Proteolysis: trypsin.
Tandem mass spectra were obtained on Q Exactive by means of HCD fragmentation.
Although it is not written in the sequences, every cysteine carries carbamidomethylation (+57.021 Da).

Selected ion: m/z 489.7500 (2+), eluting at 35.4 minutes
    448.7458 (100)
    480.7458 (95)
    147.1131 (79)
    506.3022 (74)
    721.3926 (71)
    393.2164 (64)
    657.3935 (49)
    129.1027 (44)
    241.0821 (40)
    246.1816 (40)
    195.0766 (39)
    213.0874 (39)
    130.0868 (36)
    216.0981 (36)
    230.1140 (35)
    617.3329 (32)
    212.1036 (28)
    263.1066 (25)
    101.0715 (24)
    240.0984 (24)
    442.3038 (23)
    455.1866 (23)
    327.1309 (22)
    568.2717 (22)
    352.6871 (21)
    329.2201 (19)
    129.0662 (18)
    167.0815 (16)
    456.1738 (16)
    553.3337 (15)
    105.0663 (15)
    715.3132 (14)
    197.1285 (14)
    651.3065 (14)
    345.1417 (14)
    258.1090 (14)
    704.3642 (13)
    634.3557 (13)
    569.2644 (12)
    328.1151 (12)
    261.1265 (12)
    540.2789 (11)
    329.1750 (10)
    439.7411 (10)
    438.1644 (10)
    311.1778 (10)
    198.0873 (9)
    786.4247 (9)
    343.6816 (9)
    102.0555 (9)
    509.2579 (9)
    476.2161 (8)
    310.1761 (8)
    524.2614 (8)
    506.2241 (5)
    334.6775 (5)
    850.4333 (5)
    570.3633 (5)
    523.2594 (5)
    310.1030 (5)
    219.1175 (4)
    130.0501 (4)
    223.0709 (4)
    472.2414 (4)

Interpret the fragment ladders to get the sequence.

Taking the precursor at m/z 489.7500 with its charge of 2+, we get a neutral mass of 977.485 Da.

With water plus a proton (19.018) as the starting point, the y ladder from the C-terminus reads:
y1 147.1131: +128.0953 = K
y2 246.1816: +99.0685 = V
y3 393.2164: +147.0348 = M(+15.99)
y4 506.3022: +113.0858 = L/I
y5 634.3557: +128.0535 = Q
y6 721.3926: +87.0369 = S
y7 850.4333: +129.0407 = E
Beyond the last y ion, up to the whole peptide (MH+): 128.06 = Q

b ions read from the N-terminal end; the starting point is a proton (1.007):
b2 258.1090: +257.1017 = a gap that may be A + W, or C(+57.02) + P, or E + Q (this step gives no order)
b3 345.1417: +87.0327 = S

QESQIM(ox)VK is the matched peptide, and its calculated mass is 977.485 Da. Caveat: nothing in these steps tells L from I.

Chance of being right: 0.99
Matched peaks:
- a1, 101.0715
- immonium E, 102.0555
- y1-H2O, 129.1027
- y1-NH3, 130.0868
- y1, 147.1131
- internal SQ-H2O, 198.0873
- internal SQ, 216.0981
- a2, 230.1140
- b2-H2O, 240.0984
- b2-NH3, 241.0821
- y2, 246.1816
- b2, 258.1090
- internal IM(ox), 261.1265
- b3-H2O, 327.1309
- b3-NH3, 328.1151
- y3-CH4SO, 329.2201
- b3, 345.1417
- y6-NH3++, 352.6871
- y3, 393.2164
- y4-CH4SO, 442.3038
- b4-H2O, 455.1866
- b4-NH3, 456.1738
- internal SQIM(ox), 476.2161
- parent-H2O++, 480.7458
- y4, 506.3022
- b5-H2O, 568.2717
- y5-CH4SO, 570.3633
- y5-NH3, 617.3329
- y5, 634.3557
- y6-CH4SO, 657.3935
- y6-NH3, 704.3642
- b6-H2O, 715.3132
- y6, 721.3926
- y7, 850.4333